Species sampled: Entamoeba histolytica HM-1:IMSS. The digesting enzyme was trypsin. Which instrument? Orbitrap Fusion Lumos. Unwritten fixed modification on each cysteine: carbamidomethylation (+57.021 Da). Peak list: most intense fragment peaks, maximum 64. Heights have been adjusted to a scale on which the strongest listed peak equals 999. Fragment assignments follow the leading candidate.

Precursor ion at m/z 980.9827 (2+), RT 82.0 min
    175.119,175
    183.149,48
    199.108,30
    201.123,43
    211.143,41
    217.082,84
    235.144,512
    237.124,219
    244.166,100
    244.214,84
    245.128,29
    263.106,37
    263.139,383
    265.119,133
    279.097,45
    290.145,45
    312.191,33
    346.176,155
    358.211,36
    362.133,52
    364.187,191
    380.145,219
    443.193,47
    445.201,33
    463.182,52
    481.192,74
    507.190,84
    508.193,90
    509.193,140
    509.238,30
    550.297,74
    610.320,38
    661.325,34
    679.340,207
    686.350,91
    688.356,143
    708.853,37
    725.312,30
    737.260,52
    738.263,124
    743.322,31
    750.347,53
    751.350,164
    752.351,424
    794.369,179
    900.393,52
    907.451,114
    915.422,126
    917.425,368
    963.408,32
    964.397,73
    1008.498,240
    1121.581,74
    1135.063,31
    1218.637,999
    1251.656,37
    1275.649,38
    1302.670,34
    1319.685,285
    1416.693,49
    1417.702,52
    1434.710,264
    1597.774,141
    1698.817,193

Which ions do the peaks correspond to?
y1 (175.119), internal-PI-CO (183.149), internal-TP (199.108), internal-VT (201.123), internal-PI (211.143), internal-DT (217.082), a2 (235.144), internal-TY-CO (237.124), b2-H2O (245.128), b2 (263.139), internal-TY (265.119), internal-YD (279.097), y2 (290.145), internal-TPI (312.191), b3-H2O (346.176), internal-TYD-H2O (362.133), b3 (364.187), internal-TYD (380.145), internal-TYDT (481.192), b4-H2O (509.238), y4 (550.297), y5-H2O (661.325), y5 (679.340), y12-H2O^2+ (708.853), b6-H2O (725.312), b6 (743.322), y6 (794.369), y7 (907.451), y8 (1008.498), y9 (1121.581), y10 (1218.637), y11 (1319.685), y12-H2O (1416.693), y12-H2O iso1 (1417.702), y12 (1434.710), y13 (1597.774), y14 (1698.817)

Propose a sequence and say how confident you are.
YVTYDTPITIDEFIDR 99%

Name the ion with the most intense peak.
For m/z 1218.637, the assignment is y10: the last 10 residues (PITIDEFIDR), charge 1+.

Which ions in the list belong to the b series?
b2, b3 and b6.

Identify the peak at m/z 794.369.
m/z 794.369, ion y6, the last 6 residues (DEFIDR), charge 1+.